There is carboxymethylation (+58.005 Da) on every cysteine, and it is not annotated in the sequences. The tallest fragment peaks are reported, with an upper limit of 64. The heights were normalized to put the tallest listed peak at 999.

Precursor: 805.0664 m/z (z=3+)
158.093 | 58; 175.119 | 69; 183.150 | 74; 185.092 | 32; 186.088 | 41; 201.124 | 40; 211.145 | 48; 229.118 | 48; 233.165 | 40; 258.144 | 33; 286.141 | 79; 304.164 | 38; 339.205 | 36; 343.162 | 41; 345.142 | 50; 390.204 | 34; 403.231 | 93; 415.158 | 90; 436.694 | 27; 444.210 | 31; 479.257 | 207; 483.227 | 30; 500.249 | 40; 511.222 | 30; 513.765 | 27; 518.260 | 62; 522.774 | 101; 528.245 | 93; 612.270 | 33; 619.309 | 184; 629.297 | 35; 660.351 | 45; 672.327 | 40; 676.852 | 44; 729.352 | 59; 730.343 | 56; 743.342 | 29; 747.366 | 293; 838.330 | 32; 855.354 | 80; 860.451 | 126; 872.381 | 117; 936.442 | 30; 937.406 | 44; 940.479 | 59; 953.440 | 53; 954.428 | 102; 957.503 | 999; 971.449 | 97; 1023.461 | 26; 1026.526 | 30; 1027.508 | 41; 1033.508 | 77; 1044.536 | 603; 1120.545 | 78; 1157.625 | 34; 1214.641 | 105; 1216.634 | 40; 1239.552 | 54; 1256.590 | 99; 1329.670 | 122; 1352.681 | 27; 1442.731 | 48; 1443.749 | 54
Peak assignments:
175.119	y1 +R
304.164	y2 +E
403.231	y3 +V
518.260	y4 +D
619.309	y5 +T
747.366	y6 +Q
860.451	y7 +I
957.503	y8 +P
479.257	y8^2
1044.536	y9 +S
522.774	y9^2
1157.625	y10 +L
1214.641	y11 +G
1329.670	y12 +D
186.088	b2 +NA
415.158	b4 +ND
528.245	b5 +I
629.297	b6 +T
743.342	b7 +N
872.381	b8 +E
971.449	b9 +V
1256.590	b12 +LDG
500.249	y4-H2O
729.352	y6-H2O
730.343	y6-NH3
940.479	y8-NH3
1026.526	y9-H2O
1027.508	y9-NH3
513.765	y9-H2O^2
511.222	b5-NH3
612.270	b6-NH3
855.354	b8-NH3
953.440	b9-H2O
954.428	b9-NH3
1239.552	b12-NH3
158.093	a2
183.150	int PI-CO
185.092	int SP
201.124	int LS
211.145	int PI
229.118	int DI
258.144	int GLS
286.141	int LDG
339.205	int PIQ
343.162	int NDI
345.142	int TNE
444.210	int NDIT
Candidate: NANDITNEVLDGLSPIQTDVER
Conf.: confident, 99%
Modifications: none | Formula: C100H165N29O40 | Calculated monoisotopic mass: 2412.1769 Da | Precursor error: +0.2 ppm | Cleavages seen: 19 of 21 | Neutral mass: 2412.177 Da | Order taken from the database: N1-A2, N3-D4

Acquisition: The sample analysed here came from Sus scrofa. Proteins were digested with trypsin. The mass spectrometer used for acquisition was Orbitrap Fusion.